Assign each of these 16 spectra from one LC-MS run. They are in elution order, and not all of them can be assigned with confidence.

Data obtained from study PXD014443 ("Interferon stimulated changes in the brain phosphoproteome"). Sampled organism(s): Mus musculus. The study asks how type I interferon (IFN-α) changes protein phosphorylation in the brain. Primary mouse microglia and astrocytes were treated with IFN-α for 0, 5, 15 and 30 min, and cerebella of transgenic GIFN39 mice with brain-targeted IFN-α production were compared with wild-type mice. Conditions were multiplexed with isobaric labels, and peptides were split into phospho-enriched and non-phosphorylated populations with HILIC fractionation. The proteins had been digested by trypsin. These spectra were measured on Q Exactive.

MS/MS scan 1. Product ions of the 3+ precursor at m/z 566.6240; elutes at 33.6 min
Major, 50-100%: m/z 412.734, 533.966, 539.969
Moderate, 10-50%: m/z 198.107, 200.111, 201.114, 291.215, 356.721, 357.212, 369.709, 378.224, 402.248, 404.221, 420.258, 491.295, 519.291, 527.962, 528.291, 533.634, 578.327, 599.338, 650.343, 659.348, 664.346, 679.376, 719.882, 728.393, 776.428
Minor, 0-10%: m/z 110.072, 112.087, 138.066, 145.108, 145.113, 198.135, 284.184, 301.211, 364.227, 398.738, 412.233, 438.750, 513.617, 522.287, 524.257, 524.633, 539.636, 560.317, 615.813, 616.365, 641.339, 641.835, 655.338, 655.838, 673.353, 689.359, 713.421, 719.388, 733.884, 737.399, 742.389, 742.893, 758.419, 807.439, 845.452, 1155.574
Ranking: {"[iTRAQ4plex]-RPSNRS[Phospho]PTSAEK[iTRAQ4plex]": "high, 99%"}
Peak annotations:
ion	m/z
prec-98^3	533.966
b6-98^2	412.734
y11-98^2	650.343
y1	291.215
y6	776.428
y4	578.327
b5^2	378.224
y2	420.258
y3	491.295
b4	599.338
b5-17^2	369.709
y5	679.376
y2-18	402.248
whole tag	145.108
immonium R-17	112.087
y4-18	560.317
b1	301.211
y6-18	758.419
y7-98	845.452
b11-98^2 13C	655.838
b11-98^2	655.338

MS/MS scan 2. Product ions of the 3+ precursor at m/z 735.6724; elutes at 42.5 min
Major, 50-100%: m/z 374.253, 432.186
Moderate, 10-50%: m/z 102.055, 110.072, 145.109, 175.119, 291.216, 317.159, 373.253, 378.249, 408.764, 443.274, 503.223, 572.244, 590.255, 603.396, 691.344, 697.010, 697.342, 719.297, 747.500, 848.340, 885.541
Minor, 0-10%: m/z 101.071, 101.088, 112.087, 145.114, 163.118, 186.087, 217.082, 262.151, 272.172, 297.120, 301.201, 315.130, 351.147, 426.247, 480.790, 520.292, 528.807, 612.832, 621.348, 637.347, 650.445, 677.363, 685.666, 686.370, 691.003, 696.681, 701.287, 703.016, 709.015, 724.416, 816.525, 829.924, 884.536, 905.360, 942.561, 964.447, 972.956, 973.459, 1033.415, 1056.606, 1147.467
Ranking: {"[iTRAQ4plex]-GDDASEEGQNGSS[Phospho]PK[iTRAQ4plex]SK[iTRAQ4plex]": "high, 98%"}
Peak annotations:
ion	m/z
y4^2	374.253
b3	432.186
b6	719.297
b4	503.223
b2	317.159
y4	747.500
y2	378.249
b7	848.340
immonium E	102.055
b5	590.255
y1	291.216
y5-98^2	408.764
b5-18	572.244
whole tag	145.109
b8	905.360
internal GQ	186.087
b6-18	701.287
immonium Q	101.071
y5-98	816.525
b9	1033.415
b10	1147.467
y3	650.445
prec-98^3	703.016
internal SE	217.082
internal EGQ	315.130
y7-98^2	480.790
internal EGQ-18	297.120

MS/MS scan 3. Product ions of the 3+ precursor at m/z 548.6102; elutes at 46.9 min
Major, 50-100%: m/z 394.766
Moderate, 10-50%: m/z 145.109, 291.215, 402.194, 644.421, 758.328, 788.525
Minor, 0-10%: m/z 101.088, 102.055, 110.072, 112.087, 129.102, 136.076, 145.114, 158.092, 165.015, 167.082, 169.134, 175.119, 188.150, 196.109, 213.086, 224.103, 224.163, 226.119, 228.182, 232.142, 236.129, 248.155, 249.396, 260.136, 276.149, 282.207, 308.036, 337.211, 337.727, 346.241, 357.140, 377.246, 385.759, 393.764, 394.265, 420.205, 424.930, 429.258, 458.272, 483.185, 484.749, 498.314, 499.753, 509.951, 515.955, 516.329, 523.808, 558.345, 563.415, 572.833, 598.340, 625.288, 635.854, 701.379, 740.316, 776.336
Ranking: {"[iTRAQ4plex]-MGS[Phospho]PGSDPQK[iTRAQ4plex]K[iTRAQ4plex]": "fairly high, 95%"}
Peak annotations:
ion	m/z
y4^2	394.766
b3-98	402.194
b7-98	758.328
whole tag	145.109
y1	291.215
y4	788.525
y8^2	572.833
internal PGSD	357.140
y2	563.415
y3^2	346.241
b1	276.149
internal PQ	226.119
y3-17^2	337.727
prec-98^3	515.955
y10-98^2	635.854
internal PQK[iTRAQ4plex]	498.314
a1	248.155
y2^2	282.207
internal DP	213.086

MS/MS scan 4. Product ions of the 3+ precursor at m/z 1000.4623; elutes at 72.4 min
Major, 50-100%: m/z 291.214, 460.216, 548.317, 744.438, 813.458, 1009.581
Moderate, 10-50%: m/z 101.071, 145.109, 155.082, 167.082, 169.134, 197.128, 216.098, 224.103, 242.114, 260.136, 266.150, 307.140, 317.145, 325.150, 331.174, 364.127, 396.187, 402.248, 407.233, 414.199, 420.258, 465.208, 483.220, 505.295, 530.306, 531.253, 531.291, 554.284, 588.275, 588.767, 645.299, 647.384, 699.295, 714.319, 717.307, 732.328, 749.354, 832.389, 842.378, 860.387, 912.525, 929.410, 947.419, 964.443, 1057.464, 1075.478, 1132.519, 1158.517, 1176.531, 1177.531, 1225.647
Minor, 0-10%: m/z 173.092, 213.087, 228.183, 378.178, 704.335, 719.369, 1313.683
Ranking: {"[iTRAQ4plex]-DAEAGGSQSQTPGSTASSEPVS[Phospho]PVQEK[iTRAQ4plex]": "high, 99%"}
Peak annotations:
ion	m/z
y8-98	1009.581
y5	744.438
b3	460.216
y1	291.214
y6-98	813.458
y3	548.317
b4	531.253
y3-17^2	266.150
y2	420.258
b8	860.387
internal PV-28	169.134
y3-17	531.291
y6-98^2	407.233
b6	645.299
internal PGS	242.114
y8^2	554.284
b5	588.275
internal PG	155.082
b10	1075.478
b7-18	714.319
internal PVS[Phospho]	364.127
b9	947.419
y8-98^2	505.295
b7	732.328
internal PGS-18	224.103
b8-18	842.378
y3-18	530.306
y4	647.384
b1	260.136
internal PV	197.128
whole tag	145.109
b11-18	1158.517
y2-18	402.248
b11 13C	1177.531
b11	1176.531
b2	331.174
b9-18	929.410
b10-18	1057.464
internal SQT	317.145
immonium Q	101.071
internal SQ	216.098
internal SQTP	414.199
y7-98	912.525
y10-98	1225.647
a8	832.389
a7	704.335
internal TA	173.092

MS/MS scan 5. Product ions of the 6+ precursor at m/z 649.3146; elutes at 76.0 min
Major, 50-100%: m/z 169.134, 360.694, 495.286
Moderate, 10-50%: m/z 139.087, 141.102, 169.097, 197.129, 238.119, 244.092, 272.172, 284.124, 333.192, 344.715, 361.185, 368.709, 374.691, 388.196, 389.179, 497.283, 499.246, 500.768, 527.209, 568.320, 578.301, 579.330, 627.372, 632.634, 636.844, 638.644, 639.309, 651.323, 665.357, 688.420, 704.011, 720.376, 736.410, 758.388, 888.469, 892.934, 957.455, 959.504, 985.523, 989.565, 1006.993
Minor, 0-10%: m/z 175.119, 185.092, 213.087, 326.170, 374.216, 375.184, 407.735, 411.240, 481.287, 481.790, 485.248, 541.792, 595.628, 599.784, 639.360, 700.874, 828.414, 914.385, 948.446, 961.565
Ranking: {"[iTRAQ4plex]-ASAPRPPPAPADGADPAPVEESEARPDGEGS[Phospho]PSK[iTRAQ4plex]GR": "high, 98%"}
Peak annotations:
ion	m/z
b9^2	495.286
y5^2	344.715
b15^2	758.388
y17-98^2	957.455
b13^2	665.357
b9	989.565
b12^2	636.844
b11^2	579.330
internal PAD	284.124
y16-98^2	892.934
internal PADGAD	527.209
y5	688.420
b5	627.372
internal ADG	244.092
y18-98^2	1006.993
y13-98^2	720.376
y9-98^2	500.768
y1	175.119
a9	961.565
b3	374.216
internal PVE	326.170
y7-98^2	407.735
y15-98^2	828.414
b14^2	700.874
b7^2	411.240

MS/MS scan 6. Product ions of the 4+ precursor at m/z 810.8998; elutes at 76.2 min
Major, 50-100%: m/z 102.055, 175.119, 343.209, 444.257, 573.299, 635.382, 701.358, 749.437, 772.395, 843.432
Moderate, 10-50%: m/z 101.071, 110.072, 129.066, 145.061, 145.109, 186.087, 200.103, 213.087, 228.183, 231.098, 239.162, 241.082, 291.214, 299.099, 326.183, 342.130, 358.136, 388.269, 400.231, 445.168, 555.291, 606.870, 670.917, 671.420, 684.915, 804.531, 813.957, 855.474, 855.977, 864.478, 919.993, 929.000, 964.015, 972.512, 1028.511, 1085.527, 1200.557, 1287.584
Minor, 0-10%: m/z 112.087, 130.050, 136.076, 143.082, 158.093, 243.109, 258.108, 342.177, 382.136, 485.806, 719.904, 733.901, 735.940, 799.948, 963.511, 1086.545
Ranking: {"[iTRAQ4plex]-DK[iTRAQ4plex]K[iTRAQ4plex]PS[Phospho]LEGVEETESNGGQAAQETPAR": "high, 99%"}
Peak annotations:
ion	m/z
y7	772.395
y4	444.257
y3	343.209
b10-98^2	749.437
y8	843.432
y5	573.299
y6	701.358
immonium E	102.055
y1	175.119
b8-98^2	635.382
immonium Q	101.071
b9-98^2	684.915
b11-98^2	813.957
b3	804.531
internal GQ	186.087
y3-17	326.183
b13-98^2	929.000
internal QA	200.103
whole tag	145.109
internal ET	231.098
b7-98^2	606.870
internal ET-18	213.087
y11	1085.527
b12-98^2	864.478
y5-18	555.291
b14-98^2	972.512
y10	1028.511
b9^2	733.901
internal QE	258.108
internal AA	143.082
y6-18^2	342.177
y1-17	158.093
internal GGQ	243.109
b5-98^2	485.806
immonium R-17	112.087

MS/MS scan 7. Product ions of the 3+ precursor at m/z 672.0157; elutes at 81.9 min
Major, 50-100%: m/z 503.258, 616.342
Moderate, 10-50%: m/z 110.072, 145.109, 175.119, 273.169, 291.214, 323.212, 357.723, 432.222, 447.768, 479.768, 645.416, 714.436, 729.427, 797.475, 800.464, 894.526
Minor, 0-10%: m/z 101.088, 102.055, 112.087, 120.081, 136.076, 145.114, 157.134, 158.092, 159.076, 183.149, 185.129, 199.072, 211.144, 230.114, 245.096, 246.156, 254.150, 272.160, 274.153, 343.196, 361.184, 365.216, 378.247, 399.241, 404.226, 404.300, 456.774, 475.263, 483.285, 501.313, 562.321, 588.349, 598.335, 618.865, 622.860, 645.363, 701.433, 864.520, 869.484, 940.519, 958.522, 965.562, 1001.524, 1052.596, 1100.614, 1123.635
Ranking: {"[iTRAQ4plex]-ESAALLASAPM[Oxidation]S[Phospho]PTK[iTRAQ4plex]R": "high, 98%"}
Peak annotations:
ion	m/z
b5	616.342
b4	503.258
y5-98^2	357.723
whole tag	145.109
y1	175.119
b6	729.427
y4^2	323.212
b3	432.222
y7-98^2	479.768
y4	645.416
b7	800.464
y5-98	714.436
internal SAA	230.114
b1	274.153
a4	475.263
internal SA	159.076
b2	361.184
a5	588.349
immonium E	102.055
b8-18	869.484
internal LAS-18	254.150
a3	404.226
immonium R-17	112.087
a1	246.156
internal AL	185.129
internal SAAL	343.196
b9-18	940.519
internal LAS	272.160
b5-18	598.335
a6	701.433
y1-17	158.092
internal AL-28	157.134
internal PM[Oxidation]	245.096

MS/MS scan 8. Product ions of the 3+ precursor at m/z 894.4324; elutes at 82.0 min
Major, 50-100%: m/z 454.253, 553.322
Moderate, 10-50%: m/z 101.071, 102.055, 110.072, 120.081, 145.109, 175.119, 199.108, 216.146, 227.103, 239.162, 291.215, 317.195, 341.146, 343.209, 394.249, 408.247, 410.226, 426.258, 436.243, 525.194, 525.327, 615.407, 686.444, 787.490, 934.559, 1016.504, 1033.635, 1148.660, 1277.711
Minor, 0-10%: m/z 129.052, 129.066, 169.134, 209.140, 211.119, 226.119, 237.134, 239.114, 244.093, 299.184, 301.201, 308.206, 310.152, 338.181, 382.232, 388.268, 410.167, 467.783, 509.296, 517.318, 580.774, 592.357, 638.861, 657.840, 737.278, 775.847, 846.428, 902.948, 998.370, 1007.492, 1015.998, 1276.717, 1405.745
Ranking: {"[iTRAQ4plex]-ATHVPENS[Phospho]DTEQDVFTAK[iTRAQ4plex]PAR": "medium, 75%", "[iTRAQ4plex]-ATHVPENSDT[Phospho]EQDVFTAK[iTRAQ4plex]PAR": "very low, 25%"}
The fragments leave the site open.
Peak annotations under the best match:
ion	m/z
b3	454.253
b4	553.322
a3	426.258
y7	934.559
y3	343.209
y1	175.119
a4	525.327
y6	787.490
immonium H	110.072
y8	1033.635
internal PE	227.103
y9	1148.660
b2	317.195
internal PE-28	199.108
whole tag	145.109
b3-18	436.243
y6^2	394.249
b1	216.146
y5	686.444
y4	615.407
immonium F	120.081
immonium E	102.055
internal PEN	341.146
immonium Q	101.071
y10 13C	1277.711
y8^2	517.318
internal EN	244.093
y7^2	467.783
y10	1276.717
y15-98^2	902.948
internal HV-28	209.140
internal TH	239.114
b2-18	299.184
y17-98^2	1015.998
internal THV	338.181
y4^2	308.206
internal FTAK[iTRAQ4plex]	592.357
internal TH-28	211.119
internal HV	237.134
y10^2	638.861
b13-98^2	775.847
y11	1405.745

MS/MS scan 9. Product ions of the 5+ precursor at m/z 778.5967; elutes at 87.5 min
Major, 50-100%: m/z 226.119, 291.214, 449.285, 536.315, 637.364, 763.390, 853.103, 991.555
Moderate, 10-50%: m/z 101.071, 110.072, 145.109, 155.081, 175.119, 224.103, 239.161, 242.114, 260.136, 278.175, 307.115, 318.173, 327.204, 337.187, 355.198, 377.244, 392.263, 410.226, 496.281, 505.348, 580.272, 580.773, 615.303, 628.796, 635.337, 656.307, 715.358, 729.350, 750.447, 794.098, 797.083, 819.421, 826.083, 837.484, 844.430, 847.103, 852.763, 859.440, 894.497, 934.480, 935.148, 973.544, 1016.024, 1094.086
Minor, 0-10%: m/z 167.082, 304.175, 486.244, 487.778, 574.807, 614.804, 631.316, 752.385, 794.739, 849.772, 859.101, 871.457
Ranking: {"[iTRAQ4plex]-DGPGGPQEASRDK[iTRAQ4plex]RPLSGPDVST[Phospho]PQPGSLTSGTK[iTRAQ4plex]": "low, 40%", "[iTRAQ4plex]-DGPGGPQEASRDK[iTRAQ4plex]RPLS[Phospho]GPDVSTPQPGSLTSGTK[iTRAQ4plex]": "very low, 20%", "[iTRAQ4plex]-DGPGGPQEASRDK[iTRAQ4plex]RPLSGPDVS[Phospho]TPQPGSLTSGTK[iTRAQ4plex]": "very low, 20%", "[iTRAQ4plex]-DGPGGPQEAS[Phospho]RDK[iTRAQ4plex]RPLSGPDVSTPQPGSLTSGTK[iTRAQ4plex]": "very low, 5%"}
The fragments leave the site open.
Peak annotations under the best match:
ion	m/z
y4	536.315
y5	637.364
y3	449.285
y1	291.214
y9	991.555
internal SGP	242.114
internal SGP-18	224.103
whole tag	145.109
b12^2	656.307
y9^2	496.281
b1	260.136
y6	750.447
y8	894.497
y2	392.263
y9-18	973.544
immonium Q	101.071
y7	837.484
internal PLSG	355.198

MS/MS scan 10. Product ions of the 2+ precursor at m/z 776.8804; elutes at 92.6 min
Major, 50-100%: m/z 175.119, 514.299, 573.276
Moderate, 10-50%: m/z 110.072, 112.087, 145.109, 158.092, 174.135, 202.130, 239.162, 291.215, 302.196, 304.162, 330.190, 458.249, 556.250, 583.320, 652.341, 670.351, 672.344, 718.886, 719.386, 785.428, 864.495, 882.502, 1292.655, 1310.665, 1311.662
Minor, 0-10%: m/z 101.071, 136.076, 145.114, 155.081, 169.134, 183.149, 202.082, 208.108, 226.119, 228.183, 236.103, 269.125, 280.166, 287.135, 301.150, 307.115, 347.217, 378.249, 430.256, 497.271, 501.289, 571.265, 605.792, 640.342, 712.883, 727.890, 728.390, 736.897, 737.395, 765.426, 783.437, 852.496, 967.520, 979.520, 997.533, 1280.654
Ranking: {"[iTRAQ4plex]-GQQDVLSS[Phospho]PLER": "high, 98%"}
Peak annotations:
ion	m/z
b4	573.276
y1	175.119
y4	514.299
b5	672.344
b3	458.249
whole tag	145.109
b6	785.428
b2	330.190
y2	304.162
a1	174.135
b1	202.130
a2	302.196
y1-17	158.092
b4-17	556.250
immonium R-17	112.087
y8-98	882.502
y5-98	583.320
y6-98	670.351
y2-17	287.135
y4-17	497.271
b11-98	1280.654
a3	430.256
prec-98^2 13C	728.390
y9-98	997.533
immonium Q	101.071
y7-98	783.437
prec-98^2	727.890

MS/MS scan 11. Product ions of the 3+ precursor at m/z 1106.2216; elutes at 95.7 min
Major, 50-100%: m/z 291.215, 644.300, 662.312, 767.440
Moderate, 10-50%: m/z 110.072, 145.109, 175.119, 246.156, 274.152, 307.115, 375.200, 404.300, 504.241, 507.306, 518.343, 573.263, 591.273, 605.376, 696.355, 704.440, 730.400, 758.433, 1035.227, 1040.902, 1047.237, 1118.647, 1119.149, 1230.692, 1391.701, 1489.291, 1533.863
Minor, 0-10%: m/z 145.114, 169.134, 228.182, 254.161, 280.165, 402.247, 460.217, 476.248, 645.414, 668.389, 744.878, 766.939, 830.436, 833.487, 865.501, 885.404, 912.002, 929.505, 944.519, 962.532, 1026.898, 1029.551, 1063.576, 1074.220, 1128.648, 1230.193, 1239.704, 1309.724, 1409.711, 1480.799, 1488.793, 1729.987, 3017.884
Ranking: {"[iTRAQ4plex]-ETESAPGS[Phospho]PRAVT[Phospho]PVPTK[iTRAQ4plex]TEEVSNLK[iTRAQ4plex]": "high, 99%"}
Peak annotations:
ion	m/z
y11^2	767.440
y1	291.215
b5-18	644.300
b5	662.312
b4-18	573.263
b3	504.241
whole tag	145.109
b4	591.273
b1	274.152
y2	404.300
y18-98^2 13C	1119.149
y4	605.376
a1	246.156
y11	1533.863
y11-18^2	758.433
y5	704.440
y3	518.343
b2	375.200
y18-98^2	1118.647
b8-98	885.404
y8	1063.576
y13^2	865.501
y7-18	944.519
y9^2	668.389
internal PTK[iTRAQ4plex]TEE	830.436
y13	1729.987
a3	476.248
y7	962.532
y6	833.487
internal PR	254.161

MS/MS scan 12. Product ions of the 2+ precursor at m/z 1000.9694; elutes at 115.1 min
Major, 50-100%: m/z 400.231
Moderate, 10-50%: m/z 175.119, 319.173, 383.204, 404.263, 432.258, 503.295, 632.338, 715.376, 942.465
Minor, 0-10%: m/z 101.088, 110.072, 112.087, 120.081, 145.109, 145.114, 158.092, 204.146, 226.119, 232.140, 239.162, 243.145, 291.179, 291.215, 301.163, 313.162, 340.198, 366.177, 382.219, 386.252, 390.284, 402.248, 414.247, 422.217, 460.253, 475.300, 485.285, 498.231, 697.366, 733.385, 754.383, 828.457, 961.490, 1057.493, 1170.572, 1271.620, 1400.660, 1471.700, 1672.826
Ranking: {"[iTRAQ4plex]-SSLAETLDSTGS[Phospho]LDPQR": "fairly high, 95%"}
Peak annotations:
ion	m/z
y3	400.231
b3	432.258
b4	503.295
y1	175.119
a3	404.263
b2	319.173
y3-17	383.204
b5	632.338
y9-98	942.465
b6-18	715.376
whole tag	145.109
b1	232.140
internal PQ	226.119
b3-18	414.247
b6	733.385
y10-98	1057.493
b8	961.490
a1	204.146
b2-18	301.163
y11-98	1170.572
y3-18	382.219
b7-18	828.457
y12-98	1271.620
a2	291.179
y1-17	158.092
y13-98	1400.660
y7-98	754.383
y6-98	697.366
y14-98	1471.700
b4-18	485.285
immonium R-17	112.087
y4-17	498.231
a4	475.300

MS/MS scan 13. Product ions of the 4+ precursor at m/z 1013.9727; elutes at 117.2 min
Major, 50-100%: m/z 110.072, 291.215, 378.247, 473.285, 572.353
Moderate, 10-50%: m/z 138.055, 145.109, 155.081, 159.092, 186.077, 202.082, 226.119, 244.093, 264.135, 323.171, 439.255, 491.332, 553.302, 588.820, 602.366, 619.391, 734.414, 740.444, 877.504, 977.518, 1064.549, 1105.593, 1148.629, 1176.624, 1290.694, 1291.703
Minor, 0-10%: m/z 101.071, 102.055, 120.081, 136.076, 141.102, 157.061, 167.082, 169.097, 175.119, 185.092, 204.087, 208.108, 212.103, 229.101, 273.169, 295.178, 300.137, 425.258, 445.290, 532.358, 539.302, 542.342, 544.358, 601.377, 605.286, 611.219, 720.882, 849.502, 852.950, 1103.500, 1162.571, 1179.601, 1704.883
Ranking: {"[iTRAQ4plex]-QSLVPAHPMAPPS[Phospho]PSTTSSNNNSSSSSNSGWDQLSK[iTRAQ4plex]": "very low, 30%", "[iTRAQ4plex]-QSLVPAHPMAPPSPSTTSSNNNS[Phospho]SSSSNSGWDQLSK[iTRAQ4plex]": "very low, 5%", "[iTRAQ4plex]-QSLVPAHPMAPPSPSTTS[Phospho]SNNNSSSSSNSGWDQLSK[iTRAQ4plex]": "very low, 5%", "[iTRAQ4plex]-QSLVPAHPMAPPSPSTTSSNNNSSSS[Phospho]SNSGWDQLSK[iTRAQ4plex]": "very low, 5%"}
The fragments leave the site open.
Peak annotations under the best match:
ion	m/z
b4	572.353
y2	378.247
immonium H	110.072
y1	291.215
b3	473.285
b7^2	439.255
b10^2	588.820
y7	977.518
y4	619.391
b7	877.504
y5	734.414
b6	740.444
whole tag	145.109
y3	491.332
b10	1176.624
immonium W	159.092
y8	1064.549
b9^2	553.302
y4-17	602.366
internal SN	202.082
b9	1105.593
internal DQ	244.093
internal PMA	300.137
a3	445.290
internal PAHPMA	605.286
internal PA	169.097
internal PS-18	167.082
immonium Q	101.071
a7	849.502
internal PS	185.092
internal PA-28	141.102
internal PM	229.101
a4	544.358
b1	273.169
y4-18	601.377

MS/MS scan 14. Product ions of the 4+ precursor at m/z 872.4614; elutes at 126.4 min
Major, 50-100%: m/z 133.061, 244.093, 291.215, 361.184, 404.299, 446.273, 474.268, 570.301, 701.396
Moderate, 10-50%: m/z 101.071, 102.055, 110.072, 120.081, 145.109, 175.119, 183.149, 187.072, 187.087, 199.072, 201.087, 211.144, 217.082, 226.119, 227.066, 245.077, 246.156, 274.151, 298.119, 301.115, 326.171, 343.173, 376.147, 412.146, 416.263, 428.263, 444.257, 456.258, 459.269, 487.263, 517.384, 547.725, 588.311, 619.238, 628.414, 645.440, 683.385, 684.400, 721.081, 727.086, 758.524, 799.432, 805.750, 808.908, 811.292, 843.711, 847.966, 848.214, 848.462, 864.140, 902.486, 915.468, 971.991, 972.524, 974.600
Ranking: {"[iTRAQ4plex]-ESLPLDLS[Phospho]DDQSNSK[iTRAQ4plex]K[iTRAQ4plex]QDSEIQILK[iTRAQ4plex]": "low, 40%", "[iTRAQ4plex]-ESLPLDLSDDQS[Phospho]NSK[iTRAQ4plex]K[iTRAQ4plex]QDSEIQILK[iTRAQ4plex]": "very low, 25%", "[iTRAQ4plex]-ESLPLDLSDDQSNS[Phospho]K[iTRAQ4plex]K[iTRAQ4plex]QDSEIQILK[iTRAQ4plex]": "very low, 25%"}
The fragments leave the site open.
Peak annotations under the best match:
ion	m/z
b3	474.268
y1	291.215
y2	404.299
a3	446.273
b2	361.184
immonium E	102.055
b1	274.151
whole tag	145.109
internal PLD	326.171
y7	974.600
y3	517.384
b3-18	456.258
b6	799.432
a1	246.156
prec-98^4 13C	848.214
b5	684.400
y4	645.440
prec-98^4 13C2	848.462
immonium Q	101.071
y5	758.524
y4-17	628.414
prec-98^4	847.966
b2-18	343.173

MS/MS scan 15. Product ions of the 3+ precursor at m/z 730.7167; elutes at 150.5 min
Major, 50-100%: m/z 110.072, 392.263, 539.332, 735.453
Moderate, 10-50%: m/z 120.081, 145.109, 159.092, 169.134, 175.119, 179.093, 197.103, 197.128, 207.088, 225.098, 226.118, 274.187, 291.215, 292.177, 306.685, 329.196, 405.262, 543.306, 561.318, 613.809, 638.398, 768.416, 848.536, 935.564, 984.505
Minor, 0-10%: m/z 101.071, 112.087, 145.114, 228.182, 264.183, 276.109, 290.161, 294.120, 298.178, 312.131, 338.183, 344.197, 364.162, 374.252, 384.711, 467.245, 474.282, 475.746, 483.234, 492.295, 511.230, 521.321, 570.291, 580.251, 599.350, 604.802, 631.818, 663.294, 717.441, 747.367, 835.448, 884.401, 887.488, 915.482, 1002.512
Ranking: {"[iTRAQ4plex]-FLSS[Phospho]PQFSHSLPVFTK[iTRAQ4plex]": "fairly high, 95%"}
Peak annotations:
ion	m/z
immonium H	110.072
y5	735.453
y2	392.263
y3	539.332
y1	291.215
immonium F	120.081
y1-17	274.187
b4-98	561.318
whole tag	145.109
b1	292.177
internal PV	197.128
b2	405.262
internal SH	225.098
internal PV-28	169.134
y7	935.564
internal PQ	226.118
internal SH-18	207.088
y6	848.536
internal SH-28	197.103
y4	638.398
internal SHS-18	294.120
a1	264.183
immonium Q	101.071
internal PVF	344.197
y5-18	717.441
y3-18	521.321
b6	884.401
b3	492.295
internal SHS	312.131
b3-18	474.282
y2-18	374.252
b10-17^2	663.294
internal SLP	298.178
internal HSL	338.183

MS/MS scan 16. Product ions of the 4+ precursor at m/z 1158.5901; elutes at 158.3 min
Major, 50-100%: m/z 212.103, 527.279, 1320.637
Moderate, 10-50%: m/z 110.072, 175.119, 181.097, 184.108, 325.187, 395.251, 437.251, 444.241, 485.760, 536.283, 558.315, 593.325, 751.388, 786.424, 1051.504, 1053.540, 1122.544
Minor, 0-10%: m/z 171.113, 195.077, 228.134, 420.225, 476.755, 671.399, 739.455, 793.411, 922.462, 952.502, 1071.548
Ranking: {"[iTRAQ4plex]-IHYLDTT[Phospho]TLIEPAPRYPSPPVGSVSAPNLPTAEENLEYVR": "very low, 35%", "[iTRAQ4plex]-IHYLDTTTLIEPAPRYPS[Phospho]PPVGSVSAPNLPTAEENLEYVR": "very low, 15%", "[iTRAQ4plex]-IHYLDTTT[Phospho]LIEPAPRYPSPPVGSVSAPNLPTAEENLEYVR": "very low, 15%", "[iTRAQ4plex]-IHYLDT[Phospho]TTLIEPAPRYPSPPVGSVSAPNLPTAEENLEYVR": "very low, 10%"}
The fragments leave the site open.
Peak annotations under the best match:
ion	m/z
internal PN	212.103
y11	1320.637
internal PVGSVS	527.279
b8-98^2	536.283
y1	175.119
internal PNL	325.187
y9	1122.544
b5	786.424
b7-98^2	485.760
b2	395.251
immonium H	110.072
y8	1051.504
b6^2	444.241
b3	558.315
y3	437.251
internal PN-28	184.108
y7	922.462
b4	671.399
b8-98	1071.548
y6	793.411
internal NL	228.134
y3-17	420.225